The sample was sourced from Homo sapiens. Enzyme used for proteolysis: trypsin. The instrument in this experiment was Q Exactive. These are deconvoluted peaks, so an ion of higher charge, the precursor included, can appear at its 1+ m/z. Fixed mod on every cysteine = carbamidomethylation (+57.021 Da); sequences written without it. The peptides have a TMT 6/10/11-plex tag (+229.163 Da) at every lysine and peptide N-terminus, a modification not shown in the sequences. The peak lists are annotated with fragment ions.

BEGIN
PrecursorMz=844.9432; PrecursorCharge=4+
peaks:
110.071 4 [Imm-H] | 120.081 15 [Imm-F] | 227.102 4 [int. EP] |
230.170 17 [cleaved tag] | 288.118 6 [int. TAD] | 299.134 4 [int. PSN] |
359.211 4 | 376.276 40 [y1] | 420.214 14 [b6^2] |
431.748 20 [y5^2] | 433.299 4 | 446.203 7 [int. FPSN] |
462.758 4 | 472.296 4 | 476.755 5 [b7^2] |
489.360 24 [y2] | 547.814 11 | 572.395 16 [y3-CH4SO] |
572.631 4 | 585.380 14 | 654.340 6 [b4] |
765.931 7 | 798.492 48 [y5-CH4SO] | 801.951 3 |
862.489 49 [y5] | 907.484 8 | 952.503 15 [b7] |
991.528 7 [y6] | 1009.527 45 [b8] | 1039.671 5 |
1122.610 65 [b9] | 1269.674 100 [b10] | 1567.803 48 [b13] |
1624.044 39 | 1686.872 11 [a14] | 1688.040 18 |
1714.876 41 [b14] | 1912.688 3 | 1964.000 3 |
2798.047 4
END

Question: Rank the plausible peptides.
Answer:
1) GETHQGIGLFPSNFVTADLTAEPEM[Oxidation]IK, probability 99%

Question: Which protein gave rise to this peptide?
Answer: Signal transducing adapter molecule 1 (STAM, Q92783), residues 250 to 276.

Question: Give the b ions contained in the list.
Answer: b4, b6, b7, b8, b9, b10, b13 and b14.

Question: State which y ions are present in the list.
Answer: y1, y2, y5 and y6.